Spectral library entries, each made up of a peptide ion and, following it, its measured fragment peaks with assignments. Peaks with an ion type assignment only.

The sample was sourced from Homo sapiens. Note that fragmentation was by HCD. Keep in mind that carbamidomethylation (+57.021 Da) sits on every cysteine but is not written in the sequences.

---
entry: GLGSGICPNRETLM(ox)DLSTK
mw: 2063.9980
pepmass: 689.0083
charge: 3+
mass_to_charge: [102.055, 129.102, 130.086, 143.118, 147.113, 171.113, 173.129, 201.124, 215.140, 228.134, 248.161, 287.172, 315.168, 335.194, 448.275, 678.861, 683.003, 710.861, 758.875, 790.874, 843.923, 847.412, 875.934, 887.446, 915.952, 919.441, 939.437, 947.953]
height: [6, 18, 12, 100, 22, 34, 4, 4, 7, 10, 10, 7, 8, 8, 13, 7, 7, 27, 11, 32, 10, 7, 21, 8, 28, 9, 9, 62]
label: ["imm E", "y1-18", "y1-17", "a2", "y1", "b2", "internal LS-28", "internal LS", "internal TL", "b3", "y2", "a4", "b4", "y3", "y4", "y12-64^2+", "precursor-18^3+", "y12^2+", "y13-64^2+", "y13^2+", "y15-64^2+", "y14^2+", "y15^2+", "y16-64^2+", "y17-64^2+", "y16^2+", "y17-17^2+", "y17^2+"]
Match probability: 0.99

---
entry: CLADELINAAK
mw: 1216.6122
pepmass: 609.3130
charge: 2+
mass_to_charge: [129.103, 130.086, 133.043, 147.113, 201.124, 246.127, 274.122, 345.160, 386.202, 403.230, 516.313, 600.314, 629.396, 758.437, 873.467, 944.504]
height: [18, 16, 13, 21, 10, 100, 24, 10, 3, 12, 9, 3, 9, 8, 16, 51]
label: ["y1-18", "y1-17", "a1", "y1", "y2-17", "a2", "b2", "b3", "y4-17", "y4", "y5", "precursor-18^2+", "y6", "y7", "y8", "y9"]
Match probability: 0.99

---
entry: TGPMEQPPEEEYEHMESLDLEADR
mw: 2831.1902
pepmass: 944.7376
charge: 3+
mass_to_charge: [175.119, 201.106, 229.101, 256.129, 358.143, 361.183, 387.171, 415.166, 486.201, 498.201, 516.211, 582.239, 603.310, 626.261, 644.269, 658.307, 718.334, 831.424, 892.046, 918.453, 1046.445, 1085.970, 1094.972, 1150.004, 1150.491, 1178.542, 1214.518, 1223.528, 1315.597]
height: [7, 4, 5, 10, 9, 4, 4, 3, 10, 7, 6, 4, 12, 7, 8, 4, 4, 3, 5, 7, 13, 5, 100, 5, 20, 7, 3, 3, 7]
label: ["y1", "internal PM-28", "internal PM", "b3", "internal PME", "y3", "b4", "internal GPME", "internal PMEQ", "b5-18", "b5", "internal PPEEE", "y5", "b6-18", "b6", "y11^2+", "y6", "y7", "y22^3+", "y8", "y17^2+", "y18-18^2+", "y18^2+", "y19-18^2+", "y19-17^2+", "y10", "y20-18^2+", "y20^2+", "y11"]
Match probability: 0.99